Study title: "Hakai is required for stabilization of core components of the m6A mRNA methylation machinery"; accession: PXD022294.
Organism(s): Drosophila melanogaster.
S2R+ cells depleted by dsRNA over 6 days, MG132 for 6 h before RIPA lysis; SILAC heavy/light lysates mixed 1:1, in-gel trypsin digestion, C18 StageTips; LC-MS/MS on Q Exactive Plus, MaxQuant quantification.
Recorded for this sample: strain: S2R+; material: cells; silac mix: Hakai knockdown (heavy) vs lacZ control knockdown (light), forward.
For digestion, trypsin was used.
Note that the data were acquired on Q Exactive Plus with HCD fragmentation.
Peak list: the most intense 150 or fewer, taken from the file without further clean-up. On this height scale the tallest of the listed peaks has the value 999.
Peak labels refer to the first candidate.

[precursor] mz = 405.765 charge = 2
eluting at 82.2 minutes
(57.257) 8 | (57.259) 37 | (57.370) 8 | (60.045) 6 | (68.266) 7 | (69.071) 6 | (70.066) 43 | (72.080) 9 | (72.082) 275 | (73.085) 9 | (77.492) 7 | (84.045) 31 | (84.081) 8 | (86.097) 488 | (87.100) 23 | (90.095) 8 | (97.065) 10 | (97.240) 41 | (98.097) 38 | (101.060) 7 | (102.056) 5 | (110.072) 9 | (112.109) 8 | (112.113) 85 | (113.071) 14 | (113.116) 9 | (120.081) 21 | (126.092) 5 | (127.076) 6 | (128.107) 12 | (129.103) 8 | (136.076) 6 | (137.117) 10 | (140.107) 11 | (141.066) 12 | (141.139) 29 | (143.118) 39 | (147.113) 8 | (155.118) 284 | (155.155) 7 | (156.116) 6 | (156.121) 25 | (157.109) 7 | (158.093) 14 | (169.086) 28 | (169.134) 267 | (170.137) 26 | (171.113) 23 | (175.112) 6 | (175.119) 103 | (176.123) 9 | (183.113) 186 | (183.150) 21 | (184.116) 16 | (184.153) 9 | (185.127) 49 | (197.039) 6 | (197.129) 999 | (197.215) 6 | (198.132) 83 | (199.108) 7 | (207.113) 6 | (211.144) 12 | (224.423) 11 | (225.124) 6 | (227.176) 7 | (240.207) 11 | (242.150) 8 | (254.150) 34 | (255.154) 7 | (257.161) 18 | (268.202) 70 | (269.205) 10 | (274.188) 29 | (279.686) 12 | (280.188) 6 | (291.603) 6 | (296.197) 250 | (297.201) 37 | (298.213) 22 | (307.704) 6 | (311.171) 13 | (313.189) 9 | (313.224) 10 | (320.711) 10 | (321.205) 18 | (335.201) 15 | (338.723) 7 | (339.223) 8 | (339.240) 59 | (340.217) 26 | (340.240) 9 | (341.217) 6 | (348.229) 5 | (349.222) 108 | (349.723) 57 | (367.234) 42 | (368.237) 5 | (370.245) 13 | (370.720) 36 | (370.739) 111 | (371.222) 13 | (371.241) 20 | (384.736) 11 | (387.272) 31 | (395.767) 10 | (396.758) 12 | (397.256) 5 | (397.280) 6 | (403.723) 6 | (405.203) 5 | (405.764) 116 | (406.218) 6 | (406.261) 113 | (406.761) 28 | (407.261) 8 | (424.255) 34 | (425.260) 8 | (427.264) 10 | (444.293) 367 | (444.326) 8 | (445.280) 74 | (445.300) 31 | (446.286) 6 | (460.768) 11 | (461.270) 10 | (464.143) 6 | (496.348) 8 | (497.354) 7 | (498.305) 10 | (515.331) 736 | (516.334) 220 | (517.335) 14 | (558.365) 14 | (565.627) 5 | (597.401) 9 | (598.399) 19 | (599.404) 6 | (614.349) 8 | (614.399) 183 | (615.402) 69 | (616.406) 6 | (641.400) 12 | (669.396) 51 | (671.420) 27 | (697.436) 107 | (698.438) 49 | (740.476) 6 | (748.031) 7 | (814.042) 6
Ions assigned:
| m/z | ion |
|---|---|
| 175.12 | y1 |
| 274.19 | y2 |
| 387.27 | y3 |
| 444.29 | y4 |
| 515.33 | y5 |
| 614.40 | y6 |
| 307.70 | y6++ |
| 671.42 | y7 |
| 140.11 | b1 |
| 197.13 | b2 |
| 296.20 | b3 |
| 367.23 | b4 |
| 424.26 | b5 |
| 157.11 | y1-H2O |
| 158.09 | y1-NH3 |
| 257.16 | y2-NH3 |
| 370.25 | y3-NH3 |
| 427.26 | y4-NH3 |
| 498.31 | y5-NH3 |
| 349.22 | b4-H2O |
| 112.11 | a1 |
| 169.13 | a2 |
| 268.20 | a3 |
| 339.24 | a4 |
| 396.76 | precursor-H2O++ |
| 405.76 | precursor++ |
| 143.12 | int. VA-CO |
| 171.11 | int. VA |
| 242.15 | int. AGL |
| 341.22 | int. VAGL |
| 72.08 | immonium V |
| 86.10 | immonium L/I |
| 73.09 | immonium V isotope |
| 87.10 | immonium L/I isotope |
| 113.12 | a1 isotope |
| 170.14 | a2 isotope |
| 176.12 | y1 isotope |
| 198.13 | b2 isotope |
| 269.21 | a3 isotope |
| 297.20 | b3 isotope |
| 340.24 | a4 isotope |
| 368.24 | b4 isotope |
| 397.26 | precursor-H2O++ isotope |
| 425.26 | b5 isotope |
| 445.30 | y4 isotope |
| 516.33 | y5 isotope |
| 517.34 | y5 2nd isotope |
| 615.40 | y6 isotope |
| 616.41 | y6 2nd isotope |
Sequence: (+26)-LGVAGLVR
Posterior probability: 0.85
Also possible: another sequence or form (prob. 0.15)
Modified residues: an acetaldehyde adduct on the N-terminus
Backbone bonds with an ion: 7 of 7
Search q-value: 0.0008
Neutral mass: 809.515 Da
Stretches of unproven order: none